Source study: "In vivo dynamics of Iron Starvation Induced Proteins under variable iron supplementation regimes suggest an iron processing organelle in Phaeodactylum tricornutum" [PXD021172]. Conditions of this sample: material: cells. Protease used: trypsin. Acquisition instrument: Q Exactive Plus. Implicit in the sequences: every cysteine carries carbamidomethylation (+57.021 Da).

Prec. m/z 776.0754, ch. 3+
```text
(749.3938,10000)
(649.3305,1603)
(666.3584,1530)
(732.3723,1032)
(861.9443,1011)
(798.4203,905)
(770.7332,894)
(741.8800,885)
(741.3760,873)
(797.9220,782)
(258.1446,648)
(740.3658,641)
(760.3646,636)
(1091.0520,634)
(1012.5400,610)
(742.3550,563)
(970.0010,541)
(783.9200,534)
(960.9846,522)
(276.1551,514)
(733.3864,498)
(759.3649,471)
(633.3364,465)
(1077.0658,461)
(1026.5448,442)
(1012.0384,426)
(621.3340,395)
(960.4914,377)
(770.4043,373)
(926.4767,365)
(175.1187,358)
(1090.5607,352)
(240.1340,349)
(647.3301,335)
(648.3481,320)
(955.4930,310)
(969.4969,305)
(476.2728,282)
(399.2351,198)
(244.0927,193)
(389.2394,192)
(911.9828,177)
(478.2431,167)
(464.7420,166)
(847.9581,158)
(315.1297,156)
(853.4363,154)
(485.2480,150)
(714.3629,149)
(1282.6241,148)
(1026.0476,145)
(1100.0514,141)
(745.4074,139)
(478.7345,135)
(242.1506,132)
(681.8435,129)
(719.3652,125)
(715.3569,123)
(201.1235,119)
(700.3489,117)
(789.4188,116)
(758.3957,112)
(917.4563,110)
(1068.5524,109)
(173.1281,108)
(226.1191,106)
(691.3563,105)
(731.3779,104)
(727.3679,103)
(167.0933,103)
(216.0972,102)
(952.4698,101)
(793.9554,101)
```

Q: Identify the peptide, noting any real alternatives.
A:
1. RQAEQEGRPAAVSTLQQSLEK 0.99

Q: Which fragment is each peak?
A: 732.3723 b14-H2O^2, 861.9443 b16^2, 798.4203 b15^2 iso1, 770.7332 precursor-NH3^3 iso1, 741.8800 b14^2 iso1, 741.3760 b14^2, 797.9220 b15^2, 258.1446 y2-H2O, 1012.5400 y19-H2O^2, 742.3550 b6, 970.0010 b18^2 iso1, 783.9200 y15-H2O^2, 960.9846 b18-NH3^2, 276.1551 y2, 1077.0658 y20-NH3^2, 960.4914 b18-H2O^2, 770.4043 precursor-NH3^3, 1090.5607 b20^2, 240.1340 internal PAA, 647.3301 b12^2, 969.4969 b18^2, 476.2728 y4, 389.2394 y3, 478.2431 b8^2, 315.1297 internal QEG, 853.4363 b16-NH3^2, 485.2480 b4, 1026.0476 b19^2, 242.1506 internal AAV, 681.8435 b13-H2O^2, 715.3569 y6-NH3, 789.4188 b15-NH3^2, 917.4563 b17-NH3^2

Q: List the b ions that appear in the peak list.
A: b4, b6, b8, b12, b14, b15, b16, b18, b19 and b20.